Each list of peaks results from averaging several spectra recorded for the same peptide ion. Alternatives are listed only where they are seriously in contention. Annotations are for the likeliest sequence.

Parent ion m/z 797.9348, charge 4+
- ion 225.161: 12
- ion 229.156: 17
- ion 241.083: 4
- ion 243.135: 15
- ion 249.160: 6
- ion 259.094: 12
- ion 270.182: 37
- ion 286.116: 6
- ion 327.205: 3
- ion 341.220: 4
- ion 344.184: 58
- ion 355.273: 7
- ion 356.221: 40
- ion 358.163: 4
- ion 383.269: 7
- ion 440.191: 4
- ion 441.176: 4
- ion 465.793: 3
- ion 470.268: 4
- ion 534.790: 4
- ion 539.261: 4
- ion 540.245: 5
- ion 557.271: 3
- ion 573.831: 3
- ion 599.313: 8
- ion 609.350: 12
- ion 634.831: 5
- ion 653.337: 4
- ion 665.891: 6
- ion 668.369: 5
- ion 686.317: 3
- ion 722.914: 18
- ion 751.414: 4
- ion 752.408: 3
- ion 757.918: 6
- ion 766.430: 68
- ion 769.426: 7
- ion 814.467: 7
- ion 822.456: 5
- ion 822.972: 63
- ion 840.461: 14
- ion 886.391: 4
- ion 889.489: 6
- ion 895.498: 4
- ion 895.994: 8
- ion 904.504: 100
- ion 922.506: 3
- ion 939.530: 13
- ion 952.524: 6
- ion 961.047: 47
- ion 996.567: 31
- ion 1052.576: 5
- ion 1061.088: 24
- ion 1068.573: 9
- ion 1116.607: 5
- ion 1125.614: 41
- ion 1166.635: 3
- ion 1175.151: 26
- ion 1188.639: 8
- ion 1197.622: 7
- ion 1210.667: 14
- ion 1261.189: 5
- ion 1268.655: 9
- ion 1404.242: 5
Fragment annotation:
465.793  y7^2
573.831  y9^2
609.350  y10^2
665.891  y11^2
722.914  y12^2
766.430  y13^2
822.972  y14^2
904.504  y15^2
961.047  y16^2
996.567  y17^2
1061.088  y18^2
1125.614  y19^2
1175.151  y20^2
1210.667  y21^2
1261.189  y22^2
270.182  b3
383.269  b4
769.426  b9
840.461  b10
939.530  b11
1068.573  b12
1197.622  b13
1268.655  b14
757.918  y13-17^2
895.498  y15-18^2
895.994  y15-17^2
952.524  y16-17^2
1052.576  y18-17^2
1116.607  y19-18^2
1166.635  y20-17^2
751.414  b9-18
822.456  b10-18
922.506  b11-17
355.273  a4
241.083  EE-18 internal
259.094  EE internal
286.116  GGGN internal
327.205  VIGG internal
341.220  AVIG internal
358.163  VEE internal
752.408  b9-18 iso1
Candidates:
1. VAVIGGGNTAVEEALYLSNIASEVHLIHRR - 99%
Mods: none | Formula: C140H230N42O43 | Theoretical neutral mass: 3187.7102 Da | Intensity explained: 74% | Bond coverage: 17 of 29 | Protein: Thioredoxin reductase (trxB, P0A9P4) | Taxon: Escherichia coli | Stretches of unproven order: V1-V3, G5-N8, S22-E23, V24-R30

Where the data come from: This sample is of Escherichia coli origin. Dissociation method: HCD.